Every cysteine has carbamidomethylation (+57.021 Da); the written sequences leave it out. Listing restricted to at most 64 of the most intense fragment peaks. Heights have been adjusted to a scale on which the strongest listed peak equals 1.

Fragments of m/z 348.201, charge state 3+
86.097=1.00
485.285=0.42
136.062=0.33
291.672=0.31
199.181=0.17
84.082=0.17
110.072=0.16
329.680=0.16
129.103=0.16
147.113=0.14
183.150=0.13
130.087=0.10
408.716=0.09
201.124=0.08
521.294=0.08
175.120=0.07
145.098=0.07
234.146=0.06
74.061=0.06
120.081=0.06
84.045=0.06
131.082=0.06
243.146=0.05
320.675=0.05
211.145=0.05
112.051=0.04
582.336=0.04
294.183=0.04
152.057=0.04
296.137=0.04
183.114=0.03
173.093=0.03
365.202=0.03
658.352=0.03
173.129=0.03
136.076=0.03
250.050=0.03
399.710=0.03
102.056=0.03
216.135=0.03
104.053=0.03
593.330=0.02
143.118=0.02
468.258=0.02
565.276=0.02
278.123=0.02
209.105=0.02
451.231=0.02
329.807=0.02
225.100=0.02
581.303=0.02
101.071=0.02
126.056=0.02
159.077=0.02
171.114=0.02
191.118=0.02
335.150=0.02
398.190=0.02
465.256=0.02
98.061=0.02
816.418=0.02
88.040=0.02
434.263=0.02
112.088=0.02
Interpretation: LISAHSSLSK
Confidence in the match: confident
Alternative assignments: none
Elemental formula: C45H79N13O15
Calculated mass: 1041.5819 Da
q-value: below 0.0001
Neutral mass: 1041.581 Da
Residues the ladder does not order: S7-L8
Peak labels: {"147.113": "y1", "74.061": "y1^2+", "234.146": "y2", "434.263": "y4", "521.294": "y5", "658.352": "y6", "329.680": "y6^2+", "365.202": "y7^2+", "816.418": "y8", "408.716": "y8^2+", "465.256": "y9^2+", "129.103": "y1-18", "130.087": "y1-17", "216.135": "y2-18", "320.675": "y6-18^2+", "399.710": "y8-18^2+", "199.181": "a2", "131.082": "internal SA-28", "159.077": "internal SA", "173.129": "internal IS-28", "183.114": "internal IS-18", "201.124": "internal IS", "209.105": "internal AH", "225.100": "internal HS", "296.137": "internal SAH", "84.082": "imm. K-17", "86.097": "imm. L/I", "110.072": "imm. H"}

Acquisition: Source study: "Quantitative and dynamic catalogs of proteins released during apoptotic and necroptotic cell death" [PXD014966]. The sample derives from Homo sapiens. Conditions of this sample: treatment: vehicle (DMSO); time: 7 h; method: label-free. The digest was prepared with trypsin. Precursor fragmentation: HCD.